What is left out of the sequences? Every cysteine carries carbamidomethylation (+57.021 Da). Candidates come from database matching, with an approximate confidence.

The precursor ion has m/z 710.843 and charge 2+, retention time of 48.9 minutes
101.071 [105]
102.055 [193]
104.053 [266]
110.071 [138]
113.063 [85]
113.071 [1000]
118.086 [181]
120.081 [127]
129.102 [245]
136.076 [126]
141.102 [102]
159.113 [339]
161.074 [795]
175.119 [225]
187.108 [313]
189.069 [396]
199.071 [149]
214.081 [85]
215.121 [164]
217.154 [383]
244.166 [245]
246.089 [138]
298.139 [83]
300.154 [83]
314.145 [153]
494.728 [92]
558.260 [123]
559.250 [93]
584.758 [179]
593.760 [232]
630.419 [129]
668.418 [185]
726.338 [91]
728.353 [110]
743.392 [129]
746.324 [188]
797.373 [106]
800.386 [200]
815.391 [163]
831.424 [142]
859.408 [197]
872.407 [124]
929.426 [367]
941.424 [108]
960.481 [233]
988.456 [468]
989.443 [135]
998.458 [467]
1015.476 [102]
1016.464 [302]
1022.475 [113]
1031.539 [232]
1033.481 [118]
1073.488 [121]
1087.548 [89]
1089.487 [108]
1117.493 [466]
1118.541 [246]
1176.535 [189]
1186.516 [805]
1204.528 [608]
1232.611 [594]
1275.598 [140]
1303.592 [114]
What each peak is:
1186.516	b12-H2O
161.074	a2
1204.528	b12
1232.611	y12
988.456	b10
1117.493	b11
189.069	b2
217.154	y2
159.113	int(SV-CO)
187.108	int(SV)
104.053	imm. M
1031.539	y9
593.760	b12-H2O++
859.408	b9
102.055	imm. E
1176.535	a12
746.324	b8
118.086	y1
1275.598	a13
246.089	b3
1303.592	b13
559.250	b11++
494.728	b10++
Assignment: GMGGSAERLEESVV (0.99)
Mods: none | Matched intensity: 50% | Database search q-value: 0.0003 | From protein: Leucine-rich repeat and fibronectin type-III domain-containing protein 4 (Lrfn4, D4ABX8) | Protein positions: 623-636 | Protein's organism: Rattus norvegicus | Neutral mass: 1419.671 Da

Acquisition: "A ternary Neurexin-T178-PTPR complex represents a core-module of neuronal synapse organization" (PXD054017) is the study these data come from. Organisms in this study: Mus musculus and Rattus norvegicus. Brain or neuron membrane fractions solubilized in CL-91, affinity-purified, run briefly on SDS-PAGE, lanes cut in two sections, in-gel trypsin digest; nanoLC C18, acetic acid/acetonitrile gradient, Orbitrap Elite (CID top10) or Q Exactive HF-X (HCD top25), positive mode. Protein digestion was performed with trypsin.